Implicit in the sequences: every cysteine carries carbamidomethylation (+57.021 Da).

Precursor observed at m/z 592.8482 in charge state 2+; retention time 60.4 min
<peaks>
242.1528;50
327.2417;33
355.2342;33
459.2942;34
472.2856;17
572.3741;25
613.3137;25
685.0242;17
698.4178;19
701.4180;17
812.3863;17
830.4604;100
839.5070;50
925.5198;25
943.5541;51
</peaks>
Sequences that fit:
1. GALIEELLQAK | secure, 99%
Modifications: none
Precursor error: +0.5 ppm
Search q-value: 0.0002
Taxon: Mus musculus
Precursor neutral mass: 1183.682 Da
Order not shown by the fragments: G1-L3, L8-K11
Peak labels: 242.1528 [b3] | 327.2417 [a4] | 355.2342 [b4] | 459.2942 [y4] | 472.2856 [y8++] | 572.3741 [y5] | 613.3137 [b6] | 701.4180 [y6] | 830.4604 [y7] | 925.5198 [y8-H2O] | 943.5541 [y8]

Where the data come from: This one is from Mus musculus. Sample details: time: adult. Digested with trypsin. The peptides were measured on TripleTOF 5600.